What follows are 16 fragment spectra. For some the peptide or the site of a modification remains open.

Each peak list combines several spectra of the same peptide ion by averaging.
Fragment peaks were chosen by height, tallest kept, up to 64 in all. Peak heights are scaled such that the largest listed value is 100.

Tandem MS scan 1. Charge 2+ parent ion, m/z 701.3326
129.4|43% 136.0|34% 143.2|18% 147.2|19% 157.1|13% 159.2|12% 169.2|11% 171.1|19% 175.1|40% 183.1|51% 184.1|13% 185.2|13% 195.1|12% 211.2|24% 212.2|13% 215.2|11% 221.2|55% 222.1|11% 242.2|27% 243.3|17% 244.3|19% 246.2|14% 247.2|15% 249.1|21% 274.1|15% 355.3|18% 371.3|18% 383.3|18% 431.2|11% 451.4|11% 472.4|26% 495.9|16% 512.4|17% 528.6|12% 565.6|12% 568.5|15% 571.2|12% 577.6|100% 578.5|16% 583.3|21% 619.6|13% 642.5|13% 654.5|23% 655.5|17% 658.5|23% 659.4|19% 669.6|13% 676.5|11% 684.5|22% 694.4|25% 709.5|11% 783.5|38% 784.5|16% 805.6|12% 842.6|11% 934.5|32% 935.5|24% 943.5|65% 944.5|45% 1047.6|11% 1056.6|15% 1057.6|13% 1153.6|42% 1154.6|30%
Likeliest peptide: TFPLC(cam)EAAEAHR (confidence 0.99)
Modified residues: carbamidomethylation on C5
Molecular formula: C60H92N18O19S
Identified fragments:
y1: 175.1
y3: 383.3
y4: 512.4
y5: 583.3
y6: 654.5
y7: 783.5
y8: 943.5
y8++: 472.4
y9: 1056.6
y10: 1153.6
y10++: 577.6
b2: 249.1
y1-H2O: 157.1
a2: 221.2
y7 M+1: 784.5
y8 M+1: 944.5
y9 M+1: 1057.6
y10 M+1: 1154.6

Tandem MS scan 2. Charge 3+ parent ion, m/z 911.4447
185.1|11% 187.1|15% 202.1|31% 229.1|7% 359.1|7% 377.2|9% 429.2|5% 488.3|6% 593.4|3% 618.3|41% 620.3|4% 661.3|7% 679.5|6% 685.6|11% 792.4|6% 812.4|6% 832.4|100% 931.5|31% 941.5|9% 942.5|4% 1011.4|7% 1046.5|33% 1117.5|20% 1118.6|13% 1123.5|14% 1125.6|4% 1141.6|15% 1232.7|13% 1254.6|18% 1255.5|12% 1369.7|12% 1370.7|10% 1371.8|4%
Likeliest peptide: SNFNDIIHSIIDMDADVITIENSR (confidence 0.90)
Modified residues: none
Molecular formula: C116H186N32O42S
Identified fragments:
y5: 618.3
y7: 832.4
y8: 931.5
y9: 1046.5
y10: 1117.5
y11: 1232.7
b2: 202.1
b8: 941.5
b10: 1141.6
b11: 1254.6
b12: 1369.7
b12++: 685.6
y3-NH3: 359.1
y4-NH3: 488.3
b2-NH3: 185.1
b9-NH3: 1011.4
b10-H2O: 1123.5
b8 M+1: 942.5
y10 M+1: 1118.6
b11 M+1: 1255.5
b12 M+1: 1370.7

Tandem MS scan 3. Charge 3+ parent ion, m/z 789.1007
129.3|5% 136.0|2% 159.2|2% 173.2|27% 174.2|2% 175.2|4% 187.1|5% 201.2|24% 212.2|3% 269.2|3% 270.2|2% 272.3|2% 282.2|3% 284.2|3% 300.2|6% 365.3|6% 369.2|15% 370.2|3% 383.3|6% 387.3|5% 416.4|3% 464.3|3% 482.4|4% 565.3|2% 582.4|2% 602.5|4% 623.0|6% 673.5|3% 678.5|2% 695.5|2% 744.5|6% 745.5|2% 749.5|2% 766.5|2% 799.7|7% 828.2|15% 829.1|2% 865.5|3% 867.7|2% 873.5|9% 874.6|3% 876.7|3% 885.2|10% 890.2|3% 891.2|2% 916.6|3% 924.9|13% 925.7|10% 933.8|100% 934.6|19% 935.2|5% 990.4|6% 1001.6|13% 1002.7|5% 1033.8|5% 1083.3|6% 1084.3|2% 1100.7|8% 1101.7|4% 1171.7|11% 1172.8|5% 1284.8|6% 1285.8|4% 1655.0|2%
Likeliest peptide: TVVSIPNGPSELAVKEAAWGLAR (confidence 0.99)
Modified residues: none
Molecular formula: C106H173N29O32
Identified fragments:
y1: 175.2
y4: 416.4
y5: 602.5
y6: 673.5
y7: 744.5
y8: 873.5
y9: 1001.6
y10: 1100.7
y11: 1171.7
y12: 1284.8
y15++: 799.7
y16: 1655.0
y16++: 828.2
y17++: 885.2
y18++: 933.8
y19++: 990.4
y20++: 1033.8
y21++: 1083.3
b2: 201.2
b3: 300.2
b4: 387.3
b9: 865.5
b3-H2O: 282.2
b4-H2O: 369.2
b5-H2O: 482.4
a2: 173.2
a3: 272.3
y18-H2O++ or y18-NH3++: 924.9
imm(W): 159.2
b4-H2O M+1: 370.2
y7 M+1: 745.5
y8 M+1: 874.6
y9 M+1: 1002.7
y10 M+1: 1101.7
y11 M+1: 1172.8
y12 M+1: 1285.8

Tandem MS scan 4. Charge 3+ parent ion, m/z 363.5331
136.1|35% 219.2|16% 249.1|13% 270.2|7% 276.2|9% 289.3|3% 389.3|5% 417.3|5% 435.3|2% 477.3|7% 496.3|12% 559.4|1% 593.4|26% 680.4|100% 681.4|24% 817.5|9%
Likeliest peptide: SALHSVTFAR (confidence 0.90)
Modified residues: none
Molecular formula: C48H77N15O14
Identified fragments:
y5: 593.4
y6: 680.4
y7: 817.5
b5: 496.3
y4-NH3: 477.3
b6-H2O++: 289.3
y6 M+1: 681.4

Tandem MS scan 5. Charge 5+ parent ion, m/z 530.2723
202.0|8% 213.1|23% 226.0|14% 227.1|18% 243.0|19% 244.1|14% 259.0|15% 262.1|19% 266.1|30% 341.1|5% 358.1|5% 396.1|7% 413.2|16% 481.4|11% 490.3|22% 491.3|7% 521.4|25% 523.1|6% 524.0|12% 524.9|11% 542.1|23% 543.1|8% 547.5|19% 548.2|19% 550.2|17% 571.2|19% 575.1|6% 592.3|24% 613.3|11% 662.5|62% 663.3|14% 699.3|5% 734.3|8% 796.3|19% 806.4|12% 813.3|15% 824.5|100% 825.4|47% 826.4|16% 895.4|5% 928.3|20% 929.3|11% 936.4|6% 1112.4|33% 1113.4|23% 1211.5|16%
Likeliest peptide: SPDGGKPEQTDVLIGSNQPDTVHKK (confidence 0.90)
Modified residues: none
Molecular formula: C112H183N33O41
Identified fragments:
y7: 824.5
y12++: 662.5
b6: 542.1
b11: 1112.4
b12: 1211.5
y7-H2O: 806.4
b5-H2O: 396.1
b6 M+1: 543.1
y7 M+1: 825.4
b11 M+1: 1113.4

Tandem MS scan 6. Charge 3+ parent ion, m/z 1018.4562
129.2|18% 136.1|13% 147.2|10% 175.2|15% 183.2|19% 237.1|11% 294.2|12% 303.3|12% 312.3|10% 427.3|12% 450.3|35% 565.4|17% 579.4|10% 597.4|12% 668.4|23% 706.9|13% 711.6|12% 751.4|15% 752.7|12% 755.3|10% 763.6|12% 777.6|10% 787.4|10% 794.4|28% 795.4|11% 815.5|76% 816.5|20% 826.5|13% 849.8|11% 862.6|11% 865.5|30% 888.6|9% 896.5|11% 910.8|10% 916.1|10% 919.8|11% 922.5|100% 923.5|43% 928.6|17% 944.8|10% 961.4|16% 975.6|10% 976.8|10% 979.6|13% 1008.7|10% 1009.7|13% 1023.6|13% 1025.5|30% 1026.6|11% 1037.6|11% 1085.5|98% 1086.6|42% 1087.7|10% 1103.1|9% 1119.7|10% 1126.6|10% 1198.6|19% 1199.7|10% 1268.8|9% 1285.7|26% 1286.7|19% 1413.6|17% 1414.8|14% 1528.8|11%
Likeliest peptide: VHGSSEAM(ox)PITDGNLDQSLYGANDDFGAR (confidence 0.99)
Modified residues: oxidation on M8
Molecular formula: C127H193N37O49S
Identified fragments:
y1: 175.2
y3: 303.3
y4: 450.3
y5: 565.4
y7: 794.4
y8: 865.5
y9: 922.5
y10: 1085.5
y11: 1198.6
y12: 1285.7
y13: 1413.6
y14: 1528.8
b2: 237.1
b3: 294.2
b6: 597.4
b7: 668.4
b8: 815.5
b10: 1025.5
b11: 1126.6
b14++: 706.9
b15++: 763.6
b18++: 928.6
b6-H2O: 579.4
a8: 787.4
imm(Y): 136.1
y7 M+1: 795.4
b8 M+1: 816.5
y9 M+1: 923.5
b10 M+1: 1026.6
y10 M+1: 1086.6
y11 M+1: 1199.7
y12 M+1: 1286.7
y13 M+1: 1414.8

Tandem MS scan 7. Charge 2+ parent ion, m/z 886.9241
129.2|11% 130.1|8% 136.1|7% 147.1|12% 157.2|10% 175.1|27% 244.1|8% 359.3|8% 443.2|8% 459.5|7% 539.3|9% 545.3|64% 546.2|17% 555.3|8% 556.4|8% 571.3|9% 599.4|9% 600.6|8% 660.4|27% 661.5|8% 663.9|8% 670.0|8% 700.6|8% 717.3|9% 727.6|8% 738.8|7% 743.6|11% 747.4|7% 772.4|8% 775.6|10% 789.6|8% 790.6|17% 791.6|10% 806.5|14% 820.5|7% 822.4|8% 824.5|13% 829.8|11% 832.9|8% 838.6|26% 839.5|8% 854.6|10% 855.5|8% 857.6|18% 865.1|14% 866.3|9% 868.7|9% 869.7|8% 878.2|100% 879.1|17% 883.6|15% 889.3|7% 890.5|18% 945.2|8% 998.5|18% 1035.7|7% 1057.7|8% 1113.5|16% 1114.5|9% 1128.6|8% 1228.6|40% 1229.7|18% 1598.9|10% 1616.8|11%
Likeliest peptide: RPLTATAGDDDDAGLER (confidence 0.90)
Modified residues: none
Molecular formula: C71H117N23O30
Identified fragments:
y1: 175.1
y5: 545.3
y6: 660.4
y7: 775.6
y8: 890.5
y16: 1616.8
b5: 539.3
b9: 883.6
b10: 998.5
b11: 1113.5
b12: 1228.6
b16: 1598.9
y1-H2O: 157.2
a1: 129.2
precursor-H2O++: 878.2
y5 M+1: 546.2
y6 M+1: 661.5
b11 M+1: 1114.5
b12 M+1: 1229.7

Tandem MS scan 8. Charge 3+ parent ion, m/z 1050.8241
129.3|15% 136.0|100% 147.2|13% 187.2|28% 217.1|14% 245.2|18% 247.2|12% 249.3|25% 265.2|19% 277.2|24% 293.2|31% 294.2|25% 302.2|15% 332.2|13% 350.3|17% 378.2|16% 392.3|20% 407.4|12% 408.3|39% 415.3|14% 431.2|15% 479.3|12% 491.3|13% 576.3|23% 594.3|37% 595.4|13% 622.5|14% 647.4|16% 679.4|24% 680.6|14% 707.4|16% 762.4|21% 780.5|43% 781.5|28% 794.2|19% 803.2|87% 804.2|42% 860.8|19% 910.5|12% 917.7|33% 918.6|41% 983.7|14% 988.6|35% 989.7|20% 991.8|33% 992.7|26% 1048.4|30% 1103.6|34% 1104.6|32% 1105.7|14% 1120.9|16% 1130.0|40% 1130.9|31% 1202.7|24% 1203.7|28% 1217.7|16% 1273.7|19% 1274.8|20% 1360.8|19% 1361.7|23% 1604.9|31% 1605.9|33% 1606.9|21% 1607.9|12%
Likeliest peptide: SVYEDADIYLFDDPFSAVDAHTGSQLFK (confidence 0.99)
Modified residues: none
Molecular formula: C144H204N32O48
Identified fragments:
y1: 147.2
y2: 294.2
y3: 407.4
y5: 622.5
y6: 679.4
y7: 780.5
y8: 917.7
y9: 988.6
y10: 1103.6
y11: 1202.7
y12: 1273.7
y13: 1360.8
y15: 1604.9
y15++: 803.2
y16++: 860.8
y18++: 991.8
y19++: 1048.4
y20++: 1130.0
b2: 187.2
b3: 350.3
b4: 479.3
b5: 594.3
y1-H2O: 129.3
y2-NH3: 277.2
y15-H2O++: 794.2
b3-H2O: 332.2
b5-H2O: 576.3
b6-H2O: 647.4
y7-H2O or b7-H2O: 762.4
imm(Y): 136.0
b5 M+1: 595.4
y7 M+1: 781.5
y9 M+1: 989.7
y15 M+1: 1605.9

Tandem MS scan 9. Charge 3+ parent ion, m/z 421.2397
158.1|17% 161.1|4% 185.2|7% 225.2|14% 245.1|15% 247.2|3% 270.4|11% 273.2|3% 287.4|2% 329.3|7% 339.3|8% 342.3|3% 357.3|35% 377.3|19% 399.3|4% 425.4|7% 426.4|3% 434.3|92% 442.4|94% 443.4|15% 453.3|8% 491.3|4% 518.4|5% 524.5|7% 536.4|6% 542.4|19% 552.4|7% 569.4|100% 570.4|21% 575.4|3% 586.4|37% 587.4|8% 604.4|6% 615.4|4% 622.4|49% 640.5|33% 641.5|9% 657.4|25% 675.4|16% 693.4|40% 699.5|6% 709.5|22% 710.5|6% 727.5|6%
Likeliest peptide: RLSLVASTGAMR (confidence 0.99)
Modified residues: none
Molecular formula: C52H96N18O16S
Identified fragments:
y3: 377.3
y4: 434.3
y6: 622.4
y7: 693.4
b2: 270.4
b3: 357.3
b5: 569.4
b6: 640.5
b7: 727.5
y1-NH3: 158.1
y5-NH3: 518.4
y6-H2O: 604.4
y7-H2O: 675.4
b3-H2O: 339.3
b5-NH3: 552.4
b7-H2O: 709.5
a3: 329.3
a4: 442.4
b5 M+1: 570.4
b6 M+1: 641.5

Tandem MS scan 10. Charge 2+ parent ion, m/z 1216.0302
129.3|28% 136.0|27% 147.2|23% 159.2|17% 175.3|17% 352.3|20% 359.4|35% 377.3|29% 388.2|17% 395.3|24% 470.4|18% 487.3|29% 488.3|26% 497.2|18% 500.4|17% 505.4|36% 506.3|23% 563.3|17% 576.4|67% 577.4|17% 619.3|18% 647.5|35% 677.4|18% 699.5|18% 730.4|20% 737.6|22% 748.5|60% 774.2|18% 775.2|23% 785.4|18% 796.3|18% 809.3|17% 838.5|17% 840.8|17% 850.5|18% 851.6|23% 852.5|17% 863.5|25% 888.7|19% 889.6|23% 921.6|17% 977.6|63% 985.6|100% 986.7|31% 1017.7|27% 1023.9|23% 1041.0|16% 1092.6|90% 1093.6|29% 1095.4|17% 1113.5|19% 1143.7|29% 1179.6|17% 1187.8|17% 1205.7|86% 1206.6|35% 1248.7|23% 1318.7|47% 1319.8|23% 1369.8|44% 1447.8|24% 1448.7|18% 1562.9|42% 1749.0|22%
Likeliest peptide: SSSSGYGGWDELLDNDTAAQETK (confidence 0.99)
Modified residues: none
Molecular formula: C101H151N27O43
Identified fragments:
y3: 377.3
y4: 505.4
y5: 576.4
y6: 647.5
y7: 748.5
y8: 863.5
y9: 977.6
y10: 1092.6
y11: 1205.7
y12: 1318.7
y13: 1447.8
y14: 1562.9
y15: 1749.0
b2: 175.3
b11: 1113.5
y1-H2O: 129.3
y4-H2O: 487.3
b5-H2O: 388.2
b11-H2O: 1095.4
a2 or y1: 147.2
imm(W): 159.2
y5 M+1: 577.4
y10 M+1: 1093.6
y11 M+1: 1206.6
y12 M+1: 1319.8
y13 M+1: 1448.7

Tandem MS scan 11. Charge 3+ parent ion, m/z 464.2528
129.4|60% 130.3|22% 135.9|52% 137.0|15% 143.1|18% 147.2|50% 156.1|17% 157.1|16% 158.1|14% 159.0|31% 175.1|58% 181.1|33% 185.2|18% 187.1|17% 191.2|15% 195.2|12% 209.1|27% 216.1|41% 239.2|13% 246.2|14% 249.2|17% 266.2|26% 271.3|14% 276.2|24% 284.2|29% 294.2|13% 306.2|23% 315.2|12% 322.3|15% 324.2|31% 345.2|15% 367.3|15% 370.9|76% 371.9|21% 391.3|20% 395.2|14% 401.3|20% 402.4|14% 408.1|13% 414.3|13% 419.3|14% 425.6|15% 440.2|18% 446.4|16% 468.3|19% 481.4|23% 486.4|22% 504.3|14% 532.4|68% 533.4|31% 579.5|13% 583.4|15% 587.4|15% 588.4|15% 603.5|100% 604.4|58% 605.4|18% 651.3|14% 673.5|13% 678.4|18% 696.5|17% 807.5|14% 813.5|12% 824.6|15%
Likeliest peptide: SQLTHQLDALHK (confidence 0.90)
Modified residues: none
Molecular formula: C60H99N19O19
Identified fragments:
y1: 147.2
y2: 284.2
y4: 468.3
y5: 583.4
y6: 696.5
y7: 824.6
y8++: 481.4
b2: 216.1
y2-H2O: 266.2

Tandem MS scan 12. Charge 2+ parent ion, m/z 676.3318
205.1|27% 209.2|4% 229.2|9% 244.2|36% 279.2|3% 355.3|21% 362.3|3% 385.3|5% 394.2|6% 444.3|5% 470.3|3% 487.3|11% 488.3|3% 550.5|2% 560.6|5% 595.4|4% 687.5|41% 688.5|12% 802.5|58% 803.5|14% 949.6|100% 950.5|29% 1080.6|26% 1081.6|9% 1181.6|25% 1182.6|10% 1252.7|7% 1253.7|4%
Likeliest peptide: VATMFDLSDQPK (confidence 0.99)
Modified residues: none
Molecular formula: C59H94N14O20S
Identified fragments:
y4: 487.3
y6: 687.5
y7: 802.5
y8: 949.6
y9: 1080.6
y10: 1181.6
y11: 1252.7
b5: 550.5
y3-NH3: 355.3
y4-NH3: 470.3
b4-H2O: 385.3
y2 or a3: 244.2
y4 M+1: 488.3
y6 M+1: 688.5
y7 M+1: 803.5
y8 M+1: 950.5
y9 M+1: 1081.6
y10 M+1: 1182.6
y11 M+1: 1253.7

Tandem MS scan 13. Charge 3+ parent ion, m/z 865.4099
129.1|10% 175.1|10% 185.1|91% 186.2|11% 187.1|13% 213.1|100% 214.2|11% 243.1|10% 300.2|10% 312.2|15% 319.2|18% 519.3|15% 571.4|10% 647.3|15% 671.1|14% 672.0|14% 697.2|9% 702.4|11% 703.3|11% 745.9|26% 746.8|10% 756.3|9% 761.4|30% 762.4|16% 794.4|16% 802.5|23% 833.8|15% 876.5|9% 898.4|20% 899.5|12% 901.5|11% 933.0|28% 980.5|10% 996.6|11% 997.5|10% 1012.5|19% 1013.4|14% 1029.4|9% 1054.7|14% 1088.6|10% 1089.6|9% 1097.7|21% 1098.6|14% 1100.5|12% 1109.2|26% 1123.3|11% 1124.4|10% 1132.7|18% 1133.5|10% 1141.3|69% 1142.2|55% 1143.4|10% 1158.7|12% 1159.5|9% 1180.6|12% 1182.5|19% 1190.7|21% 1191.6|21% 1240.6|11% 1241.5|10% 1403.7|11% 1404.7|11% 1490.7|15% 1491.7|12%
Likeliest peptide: VLVSSN(deam)Q(deam)NM(ox)LSYVENHNQSISGR (confidence 0.65) or VLVSSN(deam)QN(deam)M(ox)LSYVENHNQSISGR (confidence 0.25) or VLVSSNQ(deam)N(deam)M(ox)LSYVENHNQSISGR (confidence 0.05)
Too few site-determining ions to place the modification firmly.
Identified fragments under the best match:
y1: 175.1
y3: 319.2
y5: 519.3
y6: 647.3
y7: 761.4
y8: 898.4
y9: 1012.5
y10++: 571.4
y11: 1240.6
y12: 1403.7
y12++: 702.4
y13: 1490.7
y13++: 745.9
y14++: 802.5
y16++: 933.0
b2: 213.1
b3: 312.2
b18-H2O++: 1029.4
a2: 185.1
b21++ or y21-H2O++: 1182.5
y21++ or b11: 1191.6
y7 M+1: 762.4
y8 M+1: 899.5
y9 M+1: 1013.4
y11 M+1: 1241.5
y12 M+1: 1404.7
y13 M+1: 1491.7

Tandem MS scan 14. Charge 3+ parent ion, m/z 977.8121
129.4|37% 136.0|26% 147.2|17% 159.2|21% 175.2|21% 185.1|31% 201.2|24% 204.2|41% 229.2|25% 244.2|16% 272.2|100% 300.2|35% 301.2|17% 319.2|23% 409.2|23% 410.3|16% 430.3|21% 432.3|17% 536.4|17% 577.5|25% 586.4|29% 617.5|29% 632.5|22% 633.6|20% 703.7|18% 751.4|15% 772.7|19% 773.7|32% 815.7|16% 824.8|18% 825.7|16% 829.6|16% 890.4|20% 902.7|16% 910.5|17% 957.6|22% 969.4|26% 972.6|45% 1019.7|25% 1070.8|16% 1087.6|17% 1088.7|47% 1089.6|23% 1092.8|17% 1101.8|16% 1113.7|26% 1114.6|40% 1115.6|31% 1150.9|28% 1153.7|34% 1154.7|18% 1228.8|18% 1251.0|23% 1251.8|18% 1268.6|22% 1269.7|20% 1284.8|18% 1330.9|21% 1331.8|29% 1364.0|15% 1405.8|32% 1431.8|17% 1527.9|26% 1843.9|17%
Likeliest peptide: RN(deam)GITPTSELTILEHDGDSYVAEIDGK (confidence 0.99)
Modified residues: deamidation on N2
Molecular formula: C125H199N33O48
Identified fragments:
y1: 147.2
y2: 204.2
y3: 319.2
y4: 432.3
y6: 632.5
y11: 1153.7
y12: 1268.6
y13: 1405.8
y13++: 703.7
y15++: 824.8
y25++: 1330.9
b2: 272.2
b9: 957.6
b10: 1070.8
b11++: 586.4
b12: 1284.8
b16++: 890.4
b19++: 1019.7
b21++: 1150.9
b23++: 1251.0
y17-H2O: 1843.9
a2: 244.2
a1 or y1-H2O: 129.4
y11++ or b11-H2O++: 577.5
imm(Y): 136.0
y11 M+1: 1154.7
y12 M+1: 1269.7

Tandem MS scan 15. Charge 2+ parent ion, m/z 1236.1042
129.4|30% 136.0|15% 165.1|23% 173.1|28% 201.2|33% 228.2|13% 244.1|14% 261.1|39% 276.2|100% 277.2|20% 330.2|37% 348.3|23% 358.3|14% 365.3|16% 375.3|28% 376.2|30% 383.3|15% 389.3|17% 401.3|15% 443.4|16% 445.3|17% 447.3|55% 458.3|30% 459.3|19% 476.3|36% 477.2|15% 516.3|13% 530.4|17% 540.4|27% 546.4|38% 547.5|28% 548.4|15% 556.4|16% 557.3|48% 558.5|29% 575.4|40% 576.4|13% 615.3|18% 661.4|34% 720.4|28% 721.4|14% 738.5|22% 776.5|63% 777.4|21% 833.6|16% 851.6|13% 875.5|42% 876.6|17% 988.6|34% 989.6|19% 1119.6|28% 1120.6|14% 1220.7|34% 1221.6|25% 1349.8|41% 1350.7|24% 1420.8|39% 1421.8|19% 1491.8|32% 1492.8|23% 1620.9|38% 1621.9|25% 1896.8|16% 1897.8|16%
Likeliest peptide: SIFQVYIEAAETMLVDDVADNK (confidence 0.99)
Modified residues: none
Molecular formula: C109H171N25O38S
Protein: Methylthioribose-1-phosphate isomerase (IDI2, B6TZD1)
Identified fragments:
y2: 261.1
y3: 376.2
y4: 447.3
y5: 546.4
y6: 661.4
y7: 776.5
y8: 875.5
y9: 988.6
y10: 1119.6
y11: 1220.7
y12: 1349.8
y13: 1420.8
y14: 1491.8
y15: 1620.9
b2: 201.2
b3: 348.3
b4: 476.3
b5: 575.4
b6: 738.5
b7: 851.6
y2-NH3: 244.1
y3-H2O: 358.3
b3-H2O: 330.2
b4-H2O: 458.3
b5-H2O: 557.3
b6-H2O: 720.4
b7-H2O: 833.6
a2: 173.1
imm(Y): 136.0
b4 M+1: 477.2
b5 M+1: 576.4
y7 M+1: 777.4
y8 M+1: 876.6
y9 M+1: 989.6
y10 M+1: 1120.6
y11 M+1: 1221.6
y12 M+1: 1350.7
y13 M+1: 1421.8
y14 M+1: 1492.8
y15 M+1: 1621.9

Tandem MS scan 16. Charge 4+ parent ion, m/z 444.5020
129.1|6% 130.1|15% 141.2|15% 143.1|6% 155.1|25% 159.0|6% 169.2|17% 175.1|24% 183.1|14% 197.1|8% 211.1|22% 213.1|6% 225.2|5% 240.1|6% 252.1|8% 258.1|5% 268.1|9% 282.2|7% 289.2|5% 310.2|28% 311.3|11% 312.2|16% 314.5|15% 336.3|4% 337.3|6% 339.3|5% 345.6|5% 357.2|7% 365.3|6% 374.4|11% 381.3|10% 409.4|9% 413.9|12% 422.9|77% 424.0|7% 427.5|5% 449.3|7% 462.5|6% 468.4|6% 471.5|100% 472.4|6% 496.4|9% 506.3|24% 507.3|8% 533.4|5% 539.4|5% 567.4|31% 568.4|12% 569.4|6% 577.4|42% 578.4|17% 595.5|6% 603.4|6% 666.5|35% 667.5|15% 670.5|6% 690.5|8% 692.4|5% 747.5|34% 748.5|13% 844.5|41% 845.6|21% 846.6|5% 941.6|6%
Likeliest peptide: VPLVWAPAPPGIAGHHR (confidence 0.99)
Modified residues: none
Molecular formula: C84H127N25O18
Identified fragments:
y1: 175.1
y2: 312.2
y3: 449.3
y3++: 225.2
y4: 506.3
y5: 577.4
y5++: 289.2
y6: 690.5
y7: 747.5
y7++: 374.4
y8: 844.5
y8++: 422.9
y9: 941.6
y9++: 471.5
y9+++: 314.5
b2: 197.1
b3: 310.2
b4: 409.4
b5: 595.5
b6: 666.5
a2: 169.2
a4: 381.3
a5: 567.4
y4 M+1: 507.3
y5 M+1: 578.4
b6 M+1: 667.5
y7 M+1: 748.5
y8 M+1: 845.6

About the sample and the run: Sample species: Zea mays. Fragmentation mode: HCD. Expect fragment mass errors of up to 0.5 m/z.